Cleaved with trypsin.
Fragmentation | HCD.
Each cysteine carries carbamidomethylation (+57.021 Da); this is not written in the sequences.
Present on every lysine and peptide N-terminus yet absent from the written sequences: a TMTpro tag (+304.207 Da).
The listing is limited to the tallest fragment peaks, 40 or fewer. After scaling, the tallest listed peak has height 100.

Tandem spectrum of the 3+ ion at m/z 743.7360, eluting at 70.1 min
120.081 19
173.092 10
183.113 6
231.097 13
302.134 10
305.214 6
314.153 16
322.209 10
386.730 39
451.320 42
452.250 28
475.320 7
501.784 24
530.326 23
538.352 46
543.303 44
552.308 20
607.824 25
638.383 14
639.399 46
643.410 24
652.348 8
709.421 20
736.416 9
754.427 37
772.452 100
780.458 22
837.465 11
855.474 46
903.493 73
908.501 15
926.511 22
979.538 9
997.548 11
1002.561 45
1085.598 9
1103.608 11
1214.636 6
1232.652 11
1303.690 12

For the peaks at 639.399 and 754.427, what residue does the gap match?
The separation is 115.028, consistent with aspartate (D) at residue mass 115.027.

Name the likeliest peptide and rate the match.
PQLEMVTEAATDTSK [0.99]

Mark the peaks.
173.092 = internal-AT, 231.097 = internal-TE, 302.134 = internal-TEA, 305.214 = whole tag, 451.320 = y1, 530.326 = b2, 538.352 = y2, 639.399 = y3, 643.410 = b3, 736.416 = y4-H2O, 754.427 = y4, 772.452 = b4, 837.465 = y5-H2O, 855.474 = y5, 903.493 = b5, 908.501 = y6-H2O, 926.511 = y6, 979.538 = y7-H2O, 997.548 = y7, 1002.561 = b6, 1085.598 = b7-H2O, 1103.608 = b7, 1214.636 = b8-H2O, 1232.652 = b8, 1303.690 = b9

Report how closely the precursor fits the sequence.
Error +0.3 ppm vs. calculated m/z 743.7358.

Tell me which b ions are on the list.
b2, b3, b4, b5, b6, b7, b8 and b9.

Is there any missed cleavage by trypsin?
No.

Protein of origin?
Lon protease homolog, mitochondrial (Lonp1, Q8CGK3), residues 243 to 257.